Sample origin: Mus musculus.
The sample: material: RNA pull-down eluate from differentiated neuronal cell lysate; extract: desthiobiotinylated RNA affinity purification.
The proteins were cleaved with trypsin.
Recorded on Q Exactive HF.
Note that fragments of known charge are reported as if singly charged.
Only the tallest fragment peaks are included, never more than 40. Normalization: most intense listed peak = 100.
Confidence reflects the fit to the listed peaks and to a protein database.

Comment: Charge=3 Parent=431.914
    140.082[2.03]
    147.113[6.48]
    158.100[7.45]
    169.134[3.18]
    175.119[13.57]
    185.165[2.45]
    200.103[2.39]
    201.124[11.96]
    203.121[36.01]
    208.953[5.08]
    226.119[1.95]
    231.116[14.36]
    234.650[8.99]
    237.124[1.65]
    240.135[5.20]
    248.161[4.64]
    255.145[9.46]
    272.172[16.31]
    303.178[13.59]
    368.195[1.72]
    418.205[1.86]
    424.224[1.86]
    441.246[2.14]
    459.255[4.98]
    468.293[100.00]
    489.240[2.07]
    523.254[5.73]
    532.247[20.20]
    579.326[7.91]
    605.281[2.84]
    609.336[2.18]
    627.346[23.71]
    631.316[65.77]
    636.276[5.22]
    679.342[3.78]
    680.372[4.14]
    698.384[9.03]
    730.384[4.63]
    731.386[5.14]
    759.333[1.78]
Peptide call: KTQTPAAQPVPR [0.99]
PTMs: none | Chemical formula: C56H96N18O17 | Calculated monoisotopic mass: 1292.7201 Da | Intensity explained: 48% | Backbone bonds with an ion: 6 of 11 | From protein: Parafibromin (Cdc73, Q8JZM7) | Location: 331-342
Fragment assignments: y1 (175.119); y2 (272.172); y4 (468.293); y4^2 (234.650); b4 (459.255); b6 (627.346); b7 (698.384); y2-17 (255.145); y5-17 (579.326); b4-18 (441.246); b6-18 (609.336); b7-18 (680.372); internal AQ (200.103); internal QP (226.119); internal PAA (240.135); internal PAAQ (368.195)